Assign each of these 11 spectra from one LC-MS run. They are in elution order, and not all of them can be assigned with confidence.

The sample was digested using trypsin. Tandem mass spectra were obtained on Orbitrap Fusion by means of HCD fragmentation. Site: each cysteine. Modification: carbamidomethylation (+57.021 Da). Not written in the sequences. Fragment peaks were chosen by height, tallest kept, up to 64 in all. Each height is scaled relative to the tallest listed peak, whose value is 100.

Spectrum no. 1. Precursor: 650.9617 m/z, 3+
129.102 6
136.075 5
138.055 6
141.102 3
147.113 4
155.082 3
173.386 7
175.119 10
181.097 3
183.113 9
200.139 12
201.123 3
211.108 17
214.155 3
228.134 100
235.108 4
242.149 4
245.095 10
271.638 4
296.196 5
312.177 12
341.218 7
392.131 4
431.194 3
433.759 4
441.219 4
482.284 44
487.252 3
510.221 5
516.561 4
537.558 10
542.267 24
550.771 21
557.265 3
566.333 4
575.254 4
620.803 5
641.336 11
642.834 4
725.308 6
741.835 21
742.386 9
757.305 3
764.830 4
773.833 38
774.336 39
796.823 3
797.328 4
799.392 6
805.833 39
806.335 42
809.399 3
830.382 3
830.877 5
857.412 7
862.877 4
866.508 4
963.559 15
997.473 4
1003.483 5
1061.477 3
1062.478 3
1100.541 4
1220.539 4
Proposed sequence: LNIPMM(diox)SAGM(ox)DTVTEHR [50%]; alternatively LNIPM(diox)MSAGM(ox)DTVTEHR [30%]; alternatively LNIPM(diox)M(ox)SAGMDTVTEHR [5%]
Ions assigned (top candidate): 175.119: y1, 312.177: y2, 441.219: y3, 542.267: y4, 271.638: y4++, 641.336: y5, 742.386: y6, 857.412: y7, 1061.477: y9, 757.305: y13++, 805.833: y14++, 537.558: y14+++, 575.254: y15+++, 228.134: b2, 341.218: b3, 997.473: y9-CH4SO, 725.308: y13-CH4SO++, 773.833: y14-CH4SO++, 796.823: y14-H2O++, 797.328: y14-NH3++, 211.108: b2-NH3, 200.139: a2, 392.131: int PMM(diox), 774.336: y14-CH4SO++ iso1, 806.335: y14++ iso1, 1062.478: y9 iso1

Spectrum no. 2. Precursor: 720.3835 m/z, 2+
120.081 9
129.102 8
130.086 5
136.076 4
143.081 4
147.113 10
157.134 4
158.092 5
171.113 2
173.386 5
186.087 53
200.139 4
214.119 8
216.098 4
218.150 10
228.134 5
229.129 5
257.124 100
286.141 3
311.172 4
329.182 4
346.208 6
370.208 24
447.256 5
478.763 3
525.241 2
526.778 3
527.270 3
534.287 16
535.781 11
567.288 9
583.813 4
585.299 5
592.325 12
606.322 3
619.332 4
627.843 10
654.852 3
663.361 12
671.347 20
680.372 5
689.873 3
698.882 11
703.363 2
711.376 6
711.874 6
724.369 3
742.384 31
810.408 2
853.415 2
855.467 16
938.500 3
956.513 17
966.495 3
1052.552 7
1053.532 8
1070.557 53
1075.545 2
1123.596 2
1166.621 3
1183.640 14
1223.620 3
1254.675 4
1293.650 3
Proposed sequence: (carb)-AAAINTIAHSTGAAK [90%]
PTMs: carbamylation on the N-terminus
Mass error: -0.3 ppm
Residues the ladder does not order: G12-A13
Ions assigned: 147.113: y1, 218.150: y2, 346.208: y4, 447.256: y5, 534.287: y6, 671.347: y7, 742.384: y8, 855.467: y9, 956.513: y10, 478.763: y10++, 1070.557: y11, 535.781: y11++, 1183.640: y12, 592.325: y12++, 1254.675: y13, 627.843: y13++, 663.361: y14++, 186.087: b2, 257.124: b3, 370.208: b4, 585.299: b6, 1293.650: b14, 129.102: y1-H2O, 130.086: y1-NH3, 200.139: y2-H2O, 329.182: y4-NH3, 724.369: y8-H2O, 938.500: y10-H2O, 1052.552: y11-H2O, 1053.532: y11-NH3, 526.778: y11-H2O++, 527.270: y11-NH3++, 1166.621: y12-NH3, 583.813: y12-NH3++, 619.332: y13-NH3++, 654.852: y14-NH3++, 567.288: b6-H2O, 680.372: b7-H2O, 158.092: a2, 229.129: a3, 711.376: precursor-H2O++, 711.874: precursor-NH3++, 143.081: int AA, 216.098: int NT, 228.134: int IN

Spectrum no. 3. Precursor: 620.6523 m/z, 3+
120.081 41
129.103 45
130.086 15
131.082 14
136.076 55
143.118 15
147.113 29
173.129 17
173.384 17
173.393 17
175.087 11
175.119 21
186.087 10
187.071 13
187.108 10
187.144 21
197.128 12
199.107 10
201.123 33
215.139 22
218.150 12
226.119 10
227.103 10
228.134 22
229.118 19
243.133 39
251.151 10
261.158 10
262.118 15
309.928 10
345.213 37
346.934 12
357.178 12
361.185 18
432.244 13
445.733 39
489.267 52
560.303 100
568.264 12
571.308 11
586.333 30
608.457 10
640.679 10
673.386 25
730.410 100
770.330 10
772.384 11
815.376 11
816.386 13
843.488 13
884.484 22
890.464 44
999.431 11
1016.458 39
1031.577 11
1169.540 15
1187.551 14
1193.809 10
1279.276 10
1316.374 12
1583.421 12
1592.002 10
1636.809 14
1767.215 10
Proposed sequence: DLKDVEDSNLGLAGSPTK selected as M+1 [99%]
PTMs: none
Residues the ladder does not order: D1-L2, K3-V5, E6-D7, S8-N9, P16-T17
Ions assigned: 147.113: y1, 345.213: y3, 432.244: y4, 489.267: y5, 560.303: y6, 673.386: y7, 730.410: y8, 843.488: y9, 229.118: b2, 571.308: b5, 815.376: b7, 1016.458: b9, 129.103: y1-H2O, 130.086: y1-NH3, 999.431: b9-NH3, 1169.540: b11-NH3, 201.123: a2, 816.386: b7 iso1

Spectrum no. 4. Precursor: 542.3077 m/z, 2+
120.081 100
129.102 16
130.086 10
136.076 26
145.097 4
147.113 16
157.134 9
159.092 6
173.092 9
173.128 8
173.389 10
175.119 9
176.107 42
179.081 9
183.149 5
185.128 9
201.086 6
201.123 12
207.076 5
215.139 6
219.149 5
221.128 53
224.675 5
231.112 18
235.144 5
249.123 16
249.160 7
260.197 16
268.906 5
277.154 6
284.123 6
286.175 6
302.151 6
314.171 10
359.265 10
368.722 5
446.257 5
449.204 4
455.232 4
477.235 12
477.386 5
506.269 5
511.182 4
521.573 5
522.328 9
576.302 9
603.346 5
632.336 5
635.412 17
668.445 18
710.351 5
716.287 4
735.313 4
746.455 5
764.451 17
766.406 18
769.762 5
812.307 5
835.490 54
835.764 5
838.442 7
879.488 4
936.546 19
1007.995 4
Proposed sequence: unknown

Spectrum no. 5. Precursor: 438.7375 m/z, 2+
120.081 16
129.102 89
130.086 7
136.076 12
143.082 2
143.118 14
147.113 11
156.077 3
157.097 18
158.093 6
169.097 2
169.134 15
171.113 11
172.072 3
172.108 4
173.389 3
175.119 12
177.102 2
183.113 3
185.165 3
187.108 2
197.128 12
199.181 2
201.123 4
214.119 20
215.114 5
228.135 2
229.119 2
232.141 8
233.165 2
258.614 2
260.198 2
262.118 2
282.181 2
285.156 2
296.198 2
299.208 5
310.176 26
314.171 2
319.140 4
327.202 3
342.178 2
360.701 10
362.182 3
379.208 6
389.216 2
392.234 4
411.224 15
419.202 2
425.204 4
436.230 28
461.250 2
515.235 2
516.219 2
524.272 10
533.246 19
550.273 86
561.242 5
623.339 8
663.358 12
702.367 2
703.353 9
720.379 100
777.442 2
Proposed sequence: (carb)-IGINGFGR [90%]
PTMs: carbamylation on the N-terminus
Mass error: -1.0 ppm
Residues the ladder does not order: none
Ions assigned: 175.119: y1, 232.141: y2, 379.208: y3, 436.230: y4, 550.273: y5, 663.358: y6, 720.379: y7, 157.097: b1, 214.119: b2, 327.202: b3, 158.093: y1-NH3, 215.114: y2-NH3, 362.182: y3-NH3, 419.202: y4-NH3, 533.246: y5-NH3, 703.353: y7-NH3, 129.102: a1, 299.208: a3, 143.118: int GI-CO, 171.113: int GI, 172.072: int NG, 228.135: int IN, 262.118: int GFG, 285.156: int GIN, 319.140: int NGF, 342.178: int GING, 120.081: Imm-F

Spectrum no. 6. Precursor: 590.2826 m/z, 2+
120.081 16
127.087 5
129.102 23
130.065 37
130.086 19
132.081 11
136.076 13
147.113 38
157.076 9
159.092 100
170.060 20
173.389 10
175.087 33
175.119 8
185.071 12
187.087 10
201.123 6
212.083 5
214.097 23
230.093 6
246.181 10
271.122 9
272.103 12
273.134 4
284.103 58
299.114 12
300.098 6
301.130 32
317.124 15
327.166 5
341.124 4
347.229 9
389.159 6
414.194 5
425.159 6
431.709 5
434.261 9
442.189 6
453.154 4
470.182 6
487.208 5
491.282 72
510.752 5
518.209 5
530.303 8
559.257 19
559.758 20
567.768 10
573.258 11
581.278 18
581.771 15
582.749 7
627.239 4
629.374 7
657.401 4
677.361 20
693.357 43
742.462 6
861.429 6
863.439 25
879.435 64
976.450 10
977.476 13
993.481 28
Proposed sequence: WNWW(ox)GSTVK [75%]; alternatively other [25%]
Ions assigned: 147.113: y1, 246.181: y2, 347.229: y3, 434.261: y4, 491.282: y5, 693.357: y6, 879.435: y7, 993.481: y8, 301.130: b2, 487.208: b3, 129.102: y1-H2O, 130.086: y1-NH3, 861.429: y7-H2O, 431.709: y7-NH3++, 976.450: y8-NH3, 284.103: b2-NH3, 470.182: b3-NH3, 273.134: a2, 581.278: precursor-H2O++, 581.771: precursor-NH3++, 201.123: int TV, 389.159: int WW(ox), 159.092: Imm-W

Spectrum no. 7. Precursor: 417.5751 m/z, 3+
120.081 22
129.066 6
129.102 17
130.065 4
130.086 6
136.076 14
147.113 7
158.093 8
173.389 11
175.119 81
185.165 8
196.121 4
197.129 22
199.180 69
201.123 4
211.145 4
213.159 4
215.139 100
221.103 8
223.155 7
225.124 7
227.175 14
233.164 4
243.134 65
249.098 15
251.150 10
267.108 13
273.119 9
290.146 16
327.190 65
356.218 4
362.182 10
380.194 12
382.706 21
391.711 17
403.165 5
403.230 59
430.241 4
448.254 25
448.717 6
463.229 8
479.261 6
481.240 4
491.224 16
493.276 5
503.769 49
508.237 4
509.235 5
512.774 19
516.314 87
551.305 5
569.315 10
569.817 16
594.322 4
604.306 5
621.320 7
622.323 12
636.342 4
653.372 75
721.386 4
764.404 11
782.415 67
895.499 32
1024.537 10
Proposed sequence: unidentified

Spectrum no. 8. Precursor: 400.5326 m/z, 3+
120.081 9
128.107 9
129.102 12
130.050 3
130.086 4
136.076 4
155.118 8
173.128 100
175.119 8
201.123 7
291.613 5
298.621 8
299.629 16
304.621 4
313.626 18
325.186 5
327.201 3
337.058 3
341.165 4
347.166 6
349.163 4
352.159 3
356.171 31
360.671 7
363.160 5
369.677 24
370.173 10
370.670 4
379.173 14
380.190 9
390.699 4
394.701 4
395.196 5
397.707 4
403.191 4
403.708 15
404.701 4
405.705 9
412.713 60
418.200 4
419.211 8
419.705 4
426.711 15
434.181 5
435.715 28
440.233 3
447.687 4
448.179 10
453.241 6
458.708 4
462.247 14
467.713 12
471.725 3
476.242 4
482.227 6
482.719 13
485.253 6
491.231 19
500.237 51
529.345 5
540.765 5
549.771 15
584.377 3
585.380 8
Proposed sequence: no peptide assigned

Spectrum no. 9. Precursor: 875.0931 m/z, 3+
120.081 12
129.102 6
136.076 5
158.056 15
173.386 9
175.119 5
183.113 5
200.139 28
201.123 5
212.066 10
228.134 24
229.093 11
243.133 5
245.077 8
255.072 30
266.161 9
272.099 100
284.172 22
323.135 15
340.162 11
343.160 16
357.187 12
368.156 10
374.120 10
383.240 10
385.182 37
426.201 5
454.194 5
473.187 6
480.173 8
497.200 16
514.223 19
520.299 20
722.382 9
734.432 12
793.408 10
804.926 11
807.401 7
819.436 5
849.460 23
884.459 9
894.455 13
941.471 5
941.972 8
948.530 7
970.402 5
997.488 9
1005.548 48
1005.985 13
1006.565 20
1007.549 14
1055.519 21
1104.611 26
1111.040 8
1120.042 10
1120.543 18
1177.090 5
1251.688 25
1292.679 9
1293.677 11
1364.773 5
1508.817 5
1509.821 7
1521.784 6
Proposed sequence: (carb)-NNLEVEDEEGSLFVGVDTIHVHK [85%]; alternatively other [15%]
PTMs: carbamylation on the N-terminus
Mass error: +0.5 ppm
Residues the ladder does not order: D7-E8, G10-S11, T18-I19, H22-K23
Ions assigned: 284.172: y2, 383.240: y3, 520.299: y4, 734.432: y6, 849.460: y7, 948.530: y8, 1005.548: y9, 1104.611: y10, 1251.688: y11, 1364.773: y12, 1508.817: y14, 819.436: y15++, 941.471: y17++, 1005.985: y18++, 1055.519: y19++, 1120.042: y20++, 158.056: b1, 272.099: b2, 385.182: b3, 514.223: b4, 129.102: y1-H2O, 266.161: y2-H2O, 997.488: y18-NH3++, 1111.040: y20-H2O++, 255.072: b2-NH3, 368.156: b3-NH3, 497.200: b4-NH3, 357.187: a3, 183.113: int SL-H2O, 200.139: int NL-CO, 201.123: int SL, 228.134: int NL, 243.133: int LE, 245.077: int ED, 374.120: int EDE, 473.187: int EVED, 120.081: Imm-F, 941.972: y17++ iso1, 1120.543: y20++ iso1, 1509.821: y14 iso1

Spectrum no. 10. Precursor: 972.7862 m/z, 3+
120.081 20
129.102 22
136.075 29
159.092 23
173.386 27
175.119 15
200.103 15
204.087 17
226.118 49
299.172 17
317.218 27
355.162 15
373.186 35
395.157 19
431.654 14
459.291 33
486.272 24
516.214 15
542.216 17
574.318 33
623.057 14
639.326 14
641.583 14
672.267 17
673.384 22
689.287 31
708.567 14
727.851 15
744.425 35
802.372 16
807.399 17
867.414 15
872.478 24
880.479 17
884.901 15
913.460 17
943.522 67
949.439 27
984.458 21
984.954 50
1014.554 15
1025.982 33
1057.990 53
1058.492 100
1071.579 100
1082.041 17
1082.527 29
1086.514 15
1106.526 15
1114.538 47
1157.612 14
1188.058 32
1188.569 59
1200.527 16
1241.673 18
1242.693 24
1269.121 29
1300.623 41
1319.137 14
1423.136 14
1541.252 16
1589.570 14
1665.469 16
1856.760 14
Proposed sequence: SDNPQFIFAQNDEM(ox)GLGAAQAVDAAGLK plus a sodium ion in place of a proton (+21.982 Da), site not determined [90%]
Ions assigned: 317.218: y3, 459.291: y5, 574.318: y6, 673.384: y7, 744.425: y8, 872.478: y9, 943.522: y10, 1014.554: y11, 1071.579: y12, 1241.673: y14, 884.901: y18++, 984.458: y20++, 1057.990: y21++, 1114.538: y22++, 1188.058: y23++, 1300.623: y25++, 867.414: y25+++, 542.216: b5, 689.287: b6, 802.372: b7, 949.439: b8, 129.102: y1-H2O, 1082.527: y22-CH4SO++, 672.267: b6-NH3, 200.103: int AQ, 226.118: int PQ, 299.172: int QAV, 373.186: int PQF, 486.272: int PQFI, 120.081: Imm-F, 1058.492: y21++ iso1, 1188.569: y23++ iso1

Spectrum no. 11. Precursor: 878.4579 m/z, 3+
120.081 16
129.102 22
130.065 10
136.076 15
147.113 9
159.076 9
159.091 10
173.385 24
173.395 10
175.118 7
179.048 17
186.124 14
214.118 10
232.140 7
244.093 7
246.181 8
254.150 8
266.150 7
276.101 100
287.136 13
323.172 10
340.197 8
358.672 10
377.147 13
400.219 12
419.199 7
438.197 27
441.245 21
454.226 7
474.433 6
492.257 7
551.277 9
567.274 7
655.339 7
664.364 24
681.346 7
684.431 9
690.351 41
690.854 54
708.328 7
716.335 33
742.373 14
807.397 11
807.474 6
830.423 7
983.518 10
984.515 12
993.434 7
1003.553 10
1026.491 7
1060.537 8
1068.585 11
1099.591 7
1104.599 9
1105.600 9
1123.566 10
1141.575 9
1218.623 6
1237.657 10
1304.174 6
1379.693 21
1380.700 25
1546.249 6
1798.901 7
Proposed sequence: SAQLGDAVQLASLPPAGDILPNKTPC [90%]
PTMs: only the fixed ones
Mass error: -0.4 ppm
Residues the ladder does not order: S1-A2, G5-V8, Q9-L10, A11-S12, P14-L20, P21-K23
Ions assigned: 179.048: y1, 276.101: y2, 377.147: y3, 716.335: y6, 358.672: y6++, 1379.693: y13, 690.351: y13++, 159.076: b2, 287.136: b3, 400.219: b4, 742.373: b8, 983.518: b10, 1141.575: b12, 681.346: y13-H2O++, 1123.566: b12-H2O, 244.093: int GDA, 266.150: int PPA, 323.172: int PPAG, 340.197: int PNK, 438.197: int PPAGD, 441.245: int PNKT, 454.226: int PAGDI, 551.277: int PPAGDI, 690.854: y13++ iso1, 984.515: b10 iso1, 1380.700: y13 iso1